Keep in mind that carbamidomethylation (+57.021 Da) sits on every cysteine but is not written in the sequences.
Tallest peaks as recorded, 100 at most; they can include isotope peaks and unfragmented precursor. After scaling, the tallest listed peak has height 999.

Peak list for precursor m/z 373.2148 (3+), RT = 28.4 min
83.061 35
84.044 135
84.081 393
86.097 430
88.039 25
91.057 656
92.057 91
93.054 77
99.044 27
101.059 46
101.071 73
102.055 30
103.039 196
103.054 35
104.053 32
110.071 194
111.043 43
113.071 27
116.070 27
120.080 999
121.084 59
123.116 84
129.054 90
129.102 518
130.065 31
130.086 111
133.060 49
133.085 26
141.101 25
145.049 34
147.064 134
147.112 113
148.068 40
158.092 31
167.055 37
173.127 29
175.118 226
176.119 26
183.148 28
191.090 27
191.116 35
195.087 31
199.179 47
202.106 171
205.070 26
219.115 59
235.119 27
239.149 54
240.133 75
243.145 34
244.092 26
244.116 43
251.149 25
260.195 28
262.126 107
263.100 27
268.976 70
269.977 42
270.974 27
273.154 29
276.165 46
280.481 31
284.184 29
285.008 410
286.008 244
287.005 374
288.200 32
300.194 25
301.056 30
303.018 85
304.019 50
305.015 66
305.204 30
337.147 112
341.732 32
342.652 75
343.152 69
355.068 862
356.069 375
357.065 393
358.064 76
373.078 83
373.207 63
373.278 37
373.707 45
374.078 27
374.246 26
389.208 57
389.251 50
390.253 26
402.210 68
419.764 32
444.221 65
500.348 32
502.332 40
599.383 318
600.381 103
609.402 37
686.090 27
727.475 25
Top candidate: FDQKPLLTR, 0.99
Modified residues: none
Intensity explained: 28%
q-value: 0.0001
Source protein: Pentapeptide repeat-containing protein (NITMOv2_1338, A0A0K2G9W8)
Taxon: Nitrospira moscoviensis
Precursor neutral mass: 1116.623 Da
Fragment ions:
- y1, 175.118
- y2, 276.165
- y3, 389.251
- y4, 502.332
- y5, 599.383
- y5++, 300.194
- y6, 727.475
- b2, 263.100
- y1-NH3, 158.092
- y7-NH3++, 419.764
- imm Q-NH3, 84.044
- imm K-NH3, 84.081
- imm L/I, 86.097
- imm D, 88.039
- imm Q, 101.071
- imm F, 120.080
- imm F isotope, 121.084
- y1 isotope, 176.119
- y3 isotope, 390.253
- y5 isotope, 600.381

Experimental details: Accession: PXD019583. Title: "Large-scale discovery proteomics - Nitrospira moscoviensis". The analysed material came from Nitrospira moscoviensis. Recorded for this sample: run type: fraction series; strain: M-1; genome: NZ_CP011801.1; material: cells; medium: NOB mineral salts medium with nitrite; setting: membrane bioreactor, steady state; extract: soluble protein fraction, high pH reversed-phase fractionated; fraction: high pH fraction 4. The digest was prepared with trypsin. For these measurements the instrument was Q Exactive.